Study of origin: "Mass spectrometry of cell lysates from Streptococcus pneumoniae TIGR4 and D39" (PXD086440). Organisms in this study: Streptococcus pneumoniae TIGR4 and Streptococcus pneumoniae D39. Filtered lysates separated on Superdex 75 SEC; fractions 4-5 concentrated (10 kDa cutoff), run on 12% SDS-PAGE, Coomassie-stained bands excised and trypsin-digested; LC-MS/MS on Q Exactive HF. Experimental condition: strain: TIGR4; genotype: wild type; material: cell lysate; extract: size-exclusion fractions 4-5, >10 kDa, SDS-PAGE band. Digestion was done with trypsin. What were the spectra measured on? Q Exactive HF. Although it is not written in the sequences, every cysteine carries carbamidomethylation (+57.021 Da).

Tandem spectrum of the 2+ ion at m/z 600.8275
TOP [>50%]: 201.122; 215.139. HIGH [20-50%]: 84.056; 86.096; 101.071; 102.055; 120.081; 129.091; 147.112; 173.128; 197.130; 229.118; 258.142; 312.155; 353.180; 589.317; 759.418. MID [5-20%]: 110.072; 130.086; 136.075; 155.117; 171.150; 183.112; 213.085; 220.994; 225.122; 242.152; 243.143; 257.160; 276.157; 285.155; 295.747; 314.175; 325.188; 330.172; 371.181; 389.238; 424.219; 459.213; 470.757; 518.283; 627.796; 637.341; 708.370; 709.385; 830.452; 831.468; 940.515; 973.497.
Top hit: EIQAGLAELEK [99%]
Formula: C52H89N13O19
Calculated monoisotopic mass: 1199.6398 Da
Mass error: +0.6 ppm
Bonds covered: 7 of 10
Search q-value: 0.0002
Source protein: site-specific DNA-methyltransferase (adenine-specific) (SPD_0782, A0A0H2ZMF0)
Stretches of unproven order: E1-Q3, G5-L6
Peak assignments: 86.10 [immonium L/I] | 101.07 [immonium Q] | 102.06 [a1] | 130.09 [y1-17] | 147.11 [y1] | 215.14 [a2] | 225.12 [b2-18] | 258.14 [y2-18] | 276.16 [y2] | 353.18 [b3-18] | 389.24 [y3] | 424.22 [b4-18] | 470.76 [y9-18(2+)] | 518.28 [y4] | 589.32 [y5] | 759.42 [y7] | 830.45 [y8] | 940.52 [y9-18]